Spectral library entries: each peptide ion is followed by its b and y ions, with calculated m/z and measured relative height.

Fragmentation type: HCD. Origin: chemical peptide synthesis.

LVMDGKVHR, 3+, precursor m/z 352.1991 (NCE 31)
{842.430, 0.130} = y7
{711.390, 1.000} = y6
{596.363, 0.800} = y5
{539.341, 0.110} = y4
{421.719, 0.730} = y7^2
{411.246, 0.900} = y3
{356.198, 0.610} = y6^2
{312.178, 0.520} = y2
{298.685, 0.720} = y5^2
{270.174, 0.090} = y4^2
{213.160, 0.190} = b2
{206.127, 0.030} = y3^2
{175.119, 0.930} = y1
{156.593, 0.020} = y2^2

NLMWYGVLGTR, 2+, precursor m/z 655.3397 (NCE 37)
{1082.545, 0.630} = y9
{951.505, 1.000} = y8
{765.425, 0.940} = y7
{708.317, 0.010} = b5
{602.362, 0.700} = y6
{545.341, 0.060} = y5
{545.254, 0.030} = b4
{446.272, 0.150} = y4
{359.175, 0.380} = b3
{333.188, 0.140} = y3
{276.167, 0.020} = y2
{228.134, 0.600} = b2
{175.119, 0.270} = y1

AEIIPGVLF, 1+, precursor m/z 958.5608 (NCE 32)
{793.482, 0.010} = b8
{680.398, 0.110} = b7
{645.397, 0.070} = y6
{581.329, 0.020} = b6
{532.313, 1.000} = y5
{435.260, 0.010} = y4
{427.255, 0.100} = b4
{378.239, 0.020} = y3
{314.171, 0.710} = b3
{279.170, 0.090} = y2
{201.087, 0.340} = b2

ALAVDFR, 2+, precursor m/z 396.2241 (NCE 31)
{720.404, 0.030} = y6
{607.320, 1.000} = y5
{536.283, 0.220} = y4
{437.214, 0.170} = y3
{322.187, 0.710} = y2
{256.166, 0.060} = b3
{185.128, 0.320} = b2
{175.119, 0.090} = y1

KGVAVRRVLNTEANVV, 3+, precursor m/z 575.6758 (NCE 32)
{804.471, 0.030} = b15^2
{798.963, 1.000} = y15^2
{770.452, 0.180} = y14^2
{720.918, 0.260} = y13^2
{685.399, 0.070} = y12^2
{635.865, 0.020} = y11^2
{356.229, 0.020} = b4
{285.192, 0.030} = b3
{186.124, 0.030} = b2

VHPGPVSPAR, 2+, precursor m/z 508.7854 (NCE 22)
{780.436, 1.000} = y8
{683.383, 0.020} = y7
{626.362, 0.020} = y6
{459.251, 0.050} = y9^2
{390.722, 0.190} = y8^2
{237.135, 0.820} = b2

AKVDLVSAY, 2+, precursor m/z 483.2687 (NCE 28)
{784.456, 0.340} = b8
{713.419, 0.210} = b7
{626.387, 0.260} = b6
{527.319, 0.160} = b5
{439.219, 0.020} = y4
{414.235, 0.080} = b4
{357.213, 0.030} = b7^2
{340.150, 0.100} = y3
{299.208, 0.030} = b3
{253.118, 0.250} = y2
{200.139, 0.050} = b2
{182.081, 1.000} = y1

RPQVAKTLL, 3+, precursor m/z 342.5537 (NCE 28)
{781.468, 0.020} = b7
{680.420, 0.170} = b6
{644.434, 0.020} = y6
{552.325, 0.100} = b5
{545.366, 0.230} = y5
{481.288, 0.110} = b4
{474.329, 0.120} = y4
{447.780, 0.050} = b8^2
{391.238, 0.070} = b7^2
{382.220, 0.590} = b3
{346.234, 0.030} = y3
{254.161, 1.000} = b2
{245.186, 0.030} = y2
{191.614, 0.150} = b3^2
{132.102, 0.250} = y1